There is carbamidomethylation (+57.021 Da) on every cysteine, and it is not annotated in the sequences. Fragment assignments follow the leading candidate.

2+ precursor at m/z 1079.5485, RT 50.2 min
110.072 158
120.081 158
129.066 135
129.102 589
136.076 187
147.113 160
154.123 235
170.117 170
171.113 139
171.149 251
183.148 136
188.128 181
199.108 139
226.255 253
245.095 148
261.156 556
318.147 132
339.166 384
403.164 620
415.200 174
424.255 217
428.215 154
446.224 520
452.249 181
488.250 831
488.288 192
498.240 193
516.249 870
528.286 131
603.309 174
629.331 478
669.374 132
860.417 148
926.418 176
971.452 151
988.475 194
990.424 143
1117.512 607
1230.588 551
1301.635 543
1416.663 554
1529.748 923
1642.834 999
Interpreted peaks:
y1-H2O 129.102
y1 147.113
a2 171.113
b2 199.108
PM(+15.99) internal 245.095
y2 261.156
a3 318.147
b4-CH4SO 339.166
b4 403.164
PM(+15.99)GI internal 415.200
b5-CH4SO 452.249
y4 488.288
b5-H2O 498.240
b5 516.249
PM(+15.99)GII internal 528.286
y5 603.309
b6 629.331
y7 860.417
y8-NH3 971.452
y8 988.475
y9 1117.512
y10 1230.588
y11 1301.635
y12 1416.663
y13 1529.748
y14 1642.834
Possible sequences:
1. TPM(+15.99)GIILDALEQQEDNINK, 0.90
Modified residues: oxidation on M3
Elemental formula: C91H152N24O34S
Calculated monoisotopic mass: 2157.0623 Da
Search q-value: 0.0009
Protein's organism: Mus musculus
Neutral mass: 2157.082 Da
Residues the ladder does not order: T1-P2, M3-G4, Q13-E14, N16-I17

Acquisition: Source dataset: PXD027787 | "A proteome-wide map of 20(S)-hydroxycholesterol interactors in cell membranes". Sample organism: Mus musculus. Sample details: strain: NIH3T3; material: cell lysate; extract: biotinylated 20(S)-hydroxycholesterol probe pulldown. enzyme=trypsin. Fragmentation was carried out by HCD.